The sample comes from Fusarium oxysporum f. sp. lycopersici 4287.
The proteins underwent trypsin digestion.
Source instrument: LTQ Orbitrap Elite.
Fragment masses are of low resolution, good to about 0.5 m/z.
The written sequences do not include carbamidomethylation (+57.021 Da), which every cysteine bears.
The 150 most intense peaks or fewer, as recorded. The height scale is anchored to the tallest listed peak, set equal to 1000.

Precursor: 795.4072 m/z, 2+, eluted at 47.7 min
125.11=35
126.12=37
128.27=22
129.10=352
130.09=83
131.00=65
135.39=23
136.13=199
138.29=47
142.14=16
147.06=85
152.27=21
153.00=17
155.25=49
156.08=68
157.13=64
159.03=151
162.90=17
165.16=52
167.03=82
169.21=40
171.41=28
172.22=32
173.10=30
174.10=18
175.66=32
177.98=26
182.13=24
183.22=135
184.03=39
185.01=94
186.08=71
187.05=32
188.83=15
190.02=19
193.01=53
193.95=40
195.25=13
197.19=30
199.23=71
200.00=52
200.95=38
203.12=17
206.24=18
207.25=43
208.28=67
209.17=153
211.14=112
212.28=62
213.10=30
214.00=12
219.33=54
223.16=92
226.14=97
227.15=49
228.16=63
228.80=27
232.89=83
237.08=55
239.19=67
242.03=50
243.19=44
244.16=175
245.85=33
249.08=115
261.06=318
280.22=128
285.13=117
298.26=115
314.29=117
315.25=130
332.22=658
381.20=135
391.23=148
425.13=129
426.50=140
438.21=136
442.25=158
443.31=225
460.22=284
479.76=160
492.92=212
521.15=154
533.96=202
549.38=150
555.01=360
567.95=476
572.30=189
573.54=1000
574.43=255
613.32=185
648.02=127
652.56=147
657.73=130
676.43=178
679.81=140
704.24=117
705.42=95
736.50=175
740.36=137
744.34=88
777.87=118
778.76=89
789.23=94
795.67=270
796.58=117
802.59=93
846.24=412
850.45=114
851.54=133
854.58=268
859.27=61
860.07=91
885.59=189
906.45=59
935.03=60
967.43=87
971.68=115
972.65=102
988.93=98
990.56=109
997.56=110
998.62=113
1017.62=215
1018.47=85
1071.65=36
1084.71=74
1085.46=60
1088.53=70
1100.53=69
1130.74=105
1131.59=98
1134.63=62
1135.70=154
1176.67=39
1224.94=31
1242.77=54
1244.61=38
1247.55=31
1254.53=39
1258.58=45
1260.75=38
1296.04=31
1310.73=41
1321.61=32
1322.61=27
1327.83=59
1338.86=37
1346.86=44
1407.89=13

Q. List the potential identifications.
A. SASPIHFNYIQANK (0.99)

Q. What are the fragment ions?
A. 129.10 y1-H2O | 136.13 Imm-Y | 147.06 y1 | 159.03 b2 | 228.16 b3-H2O | 244.16 y2-NH3 | 261.06 y2 | 314.29 y3-H2O | 315.25 a4 or y3-NH3 | 332.22 y3 | 438.21 b5-H2O | 442.25 y4-H2O | 443.31 y4-NH3 | 460.22 y4 | 567.95 y9++ | 573.54 y5 | 574.43 y5 isotope | 736.50 y6 | 740.36 b7 | 850.45 y7 | 854.58 b8 | 997.56 y8 | 1017.62 b9 | 1018.47 b9 isotope | 1130.74 b10 | 1134.63 y9 | 1258.58 b11 | 1327.83 y11-NH3

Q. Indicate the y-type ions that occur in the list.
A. y1, y2, y3, y4, y5, y6, y7, y8 and y9.

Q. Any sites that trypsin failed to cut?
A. Count: 0.

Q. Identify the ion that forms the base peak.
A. m/z 573.54 corresponds to y5, i.e. the last 5 residues (IQANK), charge 1+.